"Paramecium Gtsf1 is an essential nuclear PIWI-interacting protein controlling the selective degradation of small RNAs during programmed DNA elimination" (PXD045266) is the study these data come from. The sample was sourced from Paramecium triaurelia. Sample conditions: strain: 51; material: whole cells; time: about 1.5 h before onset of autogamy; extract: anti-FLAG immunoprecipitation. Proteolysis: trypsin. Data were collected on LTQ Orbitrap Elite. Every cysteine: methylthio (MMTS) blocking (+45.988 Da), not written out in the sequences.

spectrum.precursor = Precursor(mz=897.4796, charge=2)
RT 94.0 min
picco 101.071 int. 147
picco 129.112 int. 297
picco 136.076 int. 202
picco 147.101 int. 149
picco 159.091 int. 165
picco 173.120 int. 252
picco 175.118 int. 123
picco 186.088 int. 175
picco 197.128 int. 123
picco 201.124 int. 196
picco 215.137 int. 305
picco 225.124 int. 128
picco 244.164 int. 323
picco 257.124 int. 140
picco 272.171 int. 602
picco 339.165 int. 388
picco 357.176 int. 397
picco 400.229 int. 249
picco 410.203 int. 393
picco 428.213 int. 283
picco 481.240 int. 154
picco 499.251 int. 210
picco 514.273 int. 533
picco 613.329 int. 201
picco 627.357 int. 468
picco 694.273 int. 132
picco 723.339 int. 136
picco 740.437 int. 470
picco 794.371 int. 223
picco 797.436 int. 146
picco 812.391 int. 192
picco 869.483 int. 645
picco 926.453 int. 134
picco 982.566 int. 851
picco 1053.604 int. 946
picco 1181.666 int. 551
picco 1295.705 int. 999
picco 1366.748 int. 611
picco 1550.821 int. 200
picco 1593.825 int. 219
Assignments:
| m/z | ion |
|---|---|
| 101.071 | imm. Q |
| 129.112 | imm. R |
| 175.118 | y1 |
| 186.088 | internal-NA |
| 215.137 | a2 |
| 225.124 | b2-H2O |
| 257.124 | internal-NAA |
| 272.171 | y2 |
| 339.165 | b3-H2O |
| 357.176 | b3 |
| 400.229 | y3 |
| 410.203 | b4-H2O |
| 428.213 | b4 |
| 481.240 | b5-H2O |
| 499.251 | b5 |
| 514.273 | y4 |
| 627.357 | y5 |
| 723.339 | b7-H2O |
| 740.437 | y6 |
| 794.371 | b8-H2O |
| 812.391 | b8 |
| 869.483 | y7 |
| 982.566 | y8 |
| 1053.604 | y9 |
| 1181.666 | y10 |
| 1295.705 | y11 |
| 1366.748 | y12 |
Ranked matches: {"EINAANQALELLNQPR": "99%"}
PTMs: none
Precursor mass error: +0.8 ppm
Matched intensity: 81%
Bonds covered: 13 of 15
Observed mass: 1792.945 Da
Order not fixed by the main ion series: E1-N3